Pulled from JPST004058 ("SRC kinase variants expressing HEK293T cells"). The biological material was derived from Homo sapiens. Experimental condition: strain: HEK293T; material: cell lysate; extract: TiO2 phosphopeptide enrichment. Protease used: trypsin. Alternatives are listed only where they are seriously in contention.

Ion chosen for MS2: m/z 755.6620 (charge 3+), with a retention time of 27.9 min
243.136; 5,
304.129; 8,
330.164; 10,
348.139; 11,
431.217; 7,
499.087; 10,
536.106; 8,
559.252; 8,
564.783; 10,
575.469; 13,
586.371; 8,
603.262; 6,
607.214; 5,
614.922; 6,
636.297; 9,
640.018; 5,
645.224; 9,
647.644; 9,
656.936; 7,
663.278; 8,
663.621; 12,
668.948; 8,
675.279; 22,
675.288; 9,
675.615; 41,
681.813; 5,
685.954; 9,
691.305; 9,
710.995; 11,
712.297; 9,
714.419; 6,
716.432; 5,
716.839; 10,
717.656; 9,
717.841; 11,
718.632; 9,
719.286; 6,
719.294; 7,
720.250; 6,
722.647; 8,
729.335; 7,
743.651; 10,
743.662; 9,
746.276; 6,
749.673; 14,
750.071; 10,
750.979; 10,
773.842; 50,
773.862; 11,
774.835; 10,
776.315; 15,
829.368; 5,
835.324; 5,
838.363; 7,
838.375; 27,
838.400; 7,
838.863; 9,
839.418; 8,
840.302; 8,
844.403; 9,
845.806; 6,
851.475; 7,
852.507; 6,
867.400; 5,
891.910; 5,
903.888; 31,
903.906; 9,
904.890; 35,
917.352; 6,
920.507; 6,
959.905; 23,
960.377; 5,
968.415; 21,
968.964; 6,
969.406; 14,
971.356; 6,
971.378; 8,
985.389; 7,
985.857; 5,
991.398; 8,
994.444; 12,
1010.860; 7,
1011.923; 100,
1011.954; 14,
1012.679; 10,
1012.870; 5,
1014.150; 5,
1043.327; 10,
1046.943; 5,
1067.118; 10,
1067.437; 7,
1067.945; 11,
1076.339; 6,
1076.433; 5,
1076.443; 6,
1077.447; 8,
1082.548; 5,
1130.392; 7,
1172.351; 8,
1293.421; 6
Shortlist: {"LESEMEDAY(ph)HEHQANLLR": "99%"}
Modifications: phosphorylation on Y9
Molecular formula: C92H142N27O36PS
Theoretical neutral mass: 2263.9569 Da
Precursor error: +3.2 ppm
Explained intensity: 30%
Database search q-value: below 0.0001
Taxon: Homo sapiens
Neutral mass: 2263.964 Da
Order taken from the database: D7-E11, A14-R18
Peak assignments:
243.136,b2
330.164,b3
586.371,y5
714.419,y6
719.294,b6
773.842,y12^2+
829.368,y13-H2O^2+
838.363,y13^2+
838.863,y13^2+ 13C
840.302,b13^2+
851.475,y7
903.888,y14^2+
959.905,y15-NH3^2+
968.415,y15^2+
1011.923,y16^2+
1067.437,y17-H2O^2+
1067.945,y17-NH3^2+
1076.443,y17^2+
1130.392,b9-H2O